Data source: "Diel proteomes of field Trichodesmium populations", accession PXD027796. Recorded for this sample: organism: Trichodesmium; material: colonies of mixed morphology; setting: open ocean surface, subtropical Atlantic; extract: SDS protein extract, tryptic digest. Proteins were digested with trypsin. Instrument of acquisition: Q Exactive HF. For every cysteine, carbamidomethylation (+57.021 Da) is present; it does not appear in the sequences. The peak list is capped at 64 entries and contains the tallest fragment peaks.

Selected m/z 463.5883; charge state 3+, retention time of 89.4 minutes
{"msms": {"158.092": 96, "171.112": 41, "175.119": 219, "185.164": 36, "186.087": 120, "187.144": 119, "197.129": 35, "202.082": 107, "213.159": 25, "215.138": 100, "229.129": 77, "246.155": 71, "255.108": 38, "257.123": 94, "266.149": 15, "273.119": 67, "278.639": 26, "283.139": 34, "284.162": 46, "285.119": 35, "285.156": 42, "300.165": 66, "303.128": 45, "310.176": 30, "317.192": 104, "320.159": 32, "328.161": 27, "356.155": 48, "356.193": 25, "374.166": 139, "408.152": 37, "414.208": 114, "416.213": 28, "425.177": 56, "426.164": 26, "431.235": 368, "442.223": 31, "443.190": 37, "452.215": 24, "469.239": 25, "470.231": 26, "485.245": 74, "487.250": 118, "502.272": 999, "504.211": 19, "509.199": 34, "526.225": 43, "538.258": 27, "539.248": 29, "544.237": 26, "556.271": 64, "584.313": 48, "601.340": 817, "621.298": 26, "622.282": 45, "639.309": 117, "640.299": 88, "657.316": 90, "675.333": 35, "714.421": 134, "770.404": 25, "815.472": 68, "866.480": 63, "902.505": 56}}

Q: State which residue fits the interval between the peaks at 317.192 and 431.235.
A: The peaks are 114.043 apart, matching asparagine (N) with residue mass 114.043.

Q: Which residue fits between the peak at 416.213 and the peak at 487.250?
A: The residue mass of alanine (A) is 71.037, which matches the gap of 71.037.

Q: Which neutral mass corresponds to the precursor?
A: Computed: 1387.743 Da. Method: (m/z − 1.00728) × 3.

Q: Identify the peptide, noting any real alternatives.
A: ITSNASTIVANAAR
Probability correct: 99%

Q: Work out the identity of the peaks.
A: 158.092 (y1-NH3) | 171.112 (internal VA) | 175.119 (y1) | 185.164 (internal IV-CO) | 186.087 (internal NA) | 187.144 (a2) | 197.129 (b2-H2O) | 202.082 (internal SN) | 213.159 (internal IV) | 215.138 (b2) | 229.129 (y2-NH3) | 246.155 (y2) | 255.108 (internal SNA-H2O) | 257.123 (internal ANA) | 273.119 (internal SNA) | 284.162 (b3-H2O) | 285.119 (internal TSN-H2O) | 285.156 (internal VAN) | 300.165 (y3-NH3) | 303.128 (internal TSN) | 317.192 (y3) | 328.161 (internal ANAA) | 356.193 (internal VANA) | 374.166 (internal TSNA) | 414.208 (y4-NH3) | 416.213 (b4) | 431.235 (y4) | 469.239 (b5-H2O) | 485.245 (y5-NH3) | 487.250 (b5) | 502.272 (y5) | 556.271 (b6-H2O) | 584.313 (y6-NH3) | 601.340 (y6) | 657.316 (b7-H2O) | 675.333 (b7) | 714.421 (y7) | 770.404 (b8-H2O) | 815.472 (y8) | 902.505 (y9)

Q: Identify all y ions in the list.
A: y1, y2, y3, y4, y5, y6, y7, y8 and y9.

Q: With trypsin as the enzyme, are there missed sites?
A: No missed sites.

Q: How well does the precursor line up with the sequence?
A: Theoretical m/z 463.5879; mass error +0.8 ppm.